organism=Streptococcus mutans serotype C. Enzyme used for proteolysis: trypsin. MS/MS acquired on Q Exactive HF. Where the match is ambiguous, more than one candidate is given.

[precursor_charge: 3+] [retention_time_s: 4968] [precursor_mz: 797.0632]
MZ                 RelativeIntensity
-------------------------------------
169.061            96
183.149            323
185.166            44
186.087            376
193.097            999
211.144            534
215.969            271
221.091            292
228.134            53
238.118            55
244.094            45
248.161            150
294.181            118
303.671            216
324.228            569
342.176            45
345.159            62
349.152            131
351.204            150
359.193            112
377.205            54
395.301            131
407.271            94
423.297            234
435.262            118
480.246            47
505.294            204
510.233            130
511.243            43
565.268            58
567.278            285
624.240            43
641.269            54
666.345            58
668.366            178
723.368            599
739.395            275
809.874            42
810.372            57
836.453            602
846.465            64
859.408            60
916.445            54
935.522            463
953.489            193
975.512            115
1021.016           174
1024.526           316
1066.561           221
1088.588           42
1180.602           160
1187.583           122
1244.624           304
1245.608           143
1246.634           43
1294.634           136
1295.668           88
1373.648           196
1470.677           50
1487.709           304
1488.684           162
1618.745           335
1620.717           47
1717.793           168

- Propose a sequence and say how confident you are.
  - GYQPLLVMNEGYADVAYKETK 99%

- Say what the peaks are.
  y_2 +TK (248.161); y_3 +E (377.205); y_4 +K (505.294); y_5 +Y (668.366); y_6 +A (739.395); y_8 +DV (953.489); y_9 +A (1024.526); y_10 +Y (1187.583); y_11 +G (1244.624); y_12 +E (1373.648); y_13 +N (1487.709); y_14 +M (1618.745); y_14²⁺ (809.874); y_15 +V (1717.793); y_15²⁺ (859.408); y_18²⁺ +PLL (1021.016); b_2 +GY (221.091); b_3 +Q (349.152); y_3-H2O (359.193); y_13-NH3 (1470.677); a_2 (193.097); internal PLL (324.228); internal VMN (345.159); internal PLLV (423.297); y_14²⁺ isotope (810.372)

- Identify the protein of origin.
  DNA replication protein primosome component (Helicase loader) (dnaI, Q8CWW7), residues 73 to 93.

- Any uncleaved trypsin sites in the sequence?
  Count: 1. Location: after K18.